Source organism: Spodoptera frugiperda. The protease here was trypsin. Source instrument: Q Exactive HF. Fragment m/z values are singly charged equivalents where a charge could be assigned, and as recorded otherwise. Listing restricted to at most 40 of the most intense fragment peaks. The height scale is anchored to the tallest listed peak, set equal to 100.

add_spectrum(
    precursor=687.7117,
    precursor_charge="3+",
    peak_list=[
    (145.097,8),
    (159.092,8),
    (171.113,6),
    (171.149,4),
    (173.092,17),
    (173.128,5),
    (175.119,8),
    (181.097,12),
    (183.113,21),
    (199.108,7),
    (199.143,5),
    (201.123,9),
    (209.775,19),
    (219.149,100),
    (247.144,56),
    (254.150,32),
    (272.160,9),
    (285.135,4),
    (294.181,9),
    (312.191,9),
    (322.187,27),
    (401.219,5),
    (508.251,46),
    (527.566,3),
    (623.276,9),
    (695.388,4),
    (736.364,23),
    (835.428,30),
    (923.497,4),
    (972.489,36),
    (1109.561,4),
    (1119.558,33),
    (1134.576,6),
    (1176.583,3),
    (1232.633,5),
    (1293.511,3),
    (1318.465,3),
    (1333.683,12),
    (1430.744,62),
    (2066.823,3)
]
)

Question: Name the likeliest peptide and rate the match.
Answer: FVVTALPTIFHVIDGEFR
Confidence: 0.99

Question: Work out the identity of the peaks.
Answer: 175.119 -> y1+, 322.187 -> y2+, 508.251 -> y4+, 623.276 -> y5+, 736.364 -> y6+, 835.428 -> y7+, 972.489 -> y8+, 1119.558 -> y9+, 1232.633 -> y10+, 1333.683 -> y11+, 1430.744 -> y12+, 247.144 -> b2+, 219.149 -> a2+, 145.097 -> internal-TA-CO, 171.113 -> internal-PT-CO, 171.149 -> internal-VV-CO, 173.092 -> internal-TA, 173.128 -> internal-VT-CO, 181.097 -> internal-PT-H2O, 183.113 -> internal-VT-H2O, 199.108 -> internal-PT, 199.143 -> internal-VV, 201.123 -> internal-VT, 254.150 -> internal-VTA-H2O, 272.160 -> internal-VTA, 285.135 -> internal-FH, 294.181 -> internal-LPT-H2O, 312.191 -> internal-LPT, 695.388 -> internal-PTIFHV

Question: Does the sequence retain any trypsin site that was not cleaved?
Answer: No, none.

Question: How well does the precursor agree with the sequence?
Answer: The expected m/z is 687.7104, making the error +1.8 ppm.